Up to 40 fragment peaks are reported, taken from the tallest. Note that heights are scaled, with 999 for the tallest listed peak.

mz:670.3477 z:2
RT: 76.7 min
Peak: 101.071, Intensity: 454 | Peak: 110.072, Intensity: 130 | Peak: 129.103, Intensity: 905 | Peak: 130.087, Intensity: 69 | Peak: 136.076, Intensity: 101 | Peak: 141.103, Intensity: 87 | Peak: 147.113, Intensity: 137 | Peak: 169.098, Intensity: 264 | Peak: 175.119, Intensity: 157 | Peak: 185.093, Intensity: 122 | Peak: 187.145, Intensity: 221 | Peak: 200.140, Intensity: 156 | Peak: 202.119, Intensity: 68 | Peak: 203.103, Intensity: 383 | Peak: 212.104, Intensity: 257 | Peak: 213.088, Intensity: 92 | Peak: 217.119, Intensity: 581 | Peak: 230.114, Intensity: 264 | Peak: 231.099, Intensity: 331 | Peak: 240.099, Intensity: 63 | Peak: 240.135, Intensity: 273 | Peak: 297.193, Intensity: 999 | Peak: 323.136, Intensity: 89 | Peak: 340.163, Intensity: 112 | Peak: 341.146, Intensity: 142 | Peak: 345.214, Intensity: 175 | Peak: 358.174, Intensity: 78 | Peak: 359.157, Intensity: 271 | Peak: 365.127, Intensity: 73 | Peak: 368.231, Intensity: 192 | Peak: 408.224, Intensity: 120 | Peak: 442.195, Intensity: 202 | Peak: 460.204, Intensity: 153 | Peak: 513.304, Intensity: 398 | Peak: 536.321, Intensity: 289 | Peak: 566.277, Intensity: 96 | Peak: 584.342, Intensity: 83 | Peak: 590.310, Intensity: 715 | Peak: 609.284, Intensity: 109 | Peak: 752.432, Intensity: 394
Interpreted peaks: 217.12 (y2) | 345.21 (y3) | 513.30 (y5) | 584.34 (y6) | 752.43 (y8) | 231.10 (b2) | 359.16 (b3) | 460.20 (b4) | 213.09 (b2-H2O) | 341.15 (b3-H2O) | 442.20 (b4-H2O) | 203.10 (a2) | 240.14 (internal PAA) | 297.19 (internal PAK) | 340.16 (internal QTQ-H2O) | 358.17 (internal QTQ) | 368.23 (internal APAK) | 408.22 (internal PAAPA) | 536.32 (internal PAAPAK) | 101.07 (imm Q)
Proposed peptide: TEQTQPAAPAKPT 0.99
Mods: none
Calculated mass: 1338.6779 Da
Mass error: +2.2 ppm
Cleavages seen: 8 of 12
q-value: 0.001
Cleavage: one end was not made by the enzyme
Residues the ladder does not order: T1-E2, P6-A7, P9-A10, P12-T13

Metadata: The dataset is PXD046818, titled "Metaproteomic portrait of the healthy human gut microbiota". Fecal samples from existing datasets; LC-MS/MS data-dependent label-free acquisition on Orbitrap instruments, no subcellular or offline peptide fractionation; preparation per original studies. Experimental condition: organism: human gut metagenome; material: feces; clinical group: healthy. The proteins were cleaved with trypsin. The spectra come from orbitrap, and fragmentation was by HCD.